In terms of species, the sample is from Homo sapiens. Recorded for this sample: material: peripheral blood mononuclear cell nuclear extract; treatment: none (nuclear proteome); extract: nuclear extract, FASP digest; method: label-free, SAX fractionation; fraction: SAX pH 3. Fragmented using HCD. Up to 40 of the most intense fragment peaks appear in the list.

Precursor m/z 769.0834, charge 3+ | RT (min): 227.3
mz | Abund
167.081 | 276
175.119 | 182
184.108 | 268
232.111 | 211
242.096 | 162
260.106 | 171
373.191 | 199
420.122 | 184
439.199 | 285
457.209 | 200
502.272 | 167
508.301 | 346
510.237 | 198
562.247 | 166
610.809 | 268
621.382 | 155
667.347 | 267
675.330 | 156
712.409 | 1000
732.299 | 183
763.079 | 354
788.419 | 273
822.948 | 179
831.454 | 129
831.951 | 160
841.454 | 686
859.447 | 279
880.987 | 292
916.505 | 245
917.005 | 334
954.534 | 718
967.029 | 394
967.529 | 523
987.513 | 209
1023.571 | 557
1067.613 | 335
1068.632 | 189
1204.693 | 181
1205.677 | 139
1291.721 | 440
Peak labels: 175.12: y(1), 232.11: a(2), 242.10: b(2)-H2O, 260.11: b(2), 373.19: b(3), 457.21: b(4)-NH3, 502.27: y(5), 610.81: b(11)-H2O 2+, 667.35: b(12)-H2O 2+, 712.41: y(7), 763.08: p-H2O 3+, 788.42: b(14)-H2O 2+, 822.95: y(15)-NH3 2+, 831.45: y(15) 2+, 831.95: y(15) 2+ isotope, 841.45: y(8), 880.99: y(16) 2+, 916.51: y(17) 2+, 917.01: y(17) 2+ isotope, 954.53: y(9), 967.03: y(18) 2+, 967.53: y(18) 2+ isotope, 1023.57: y(19) 2+, 1067.61: y(10), 1204.69: y(11), 1291.72: y(12)
Sequences that fit:
  QMLTAVQEISHLIEPLANAAR 99%
Modifications: none; Calculated mass: 2304.2260 Da; Error: +1.0 ppm; Backbone bonds with an ion: 13 of 20; Observed mass: 2304.228 Da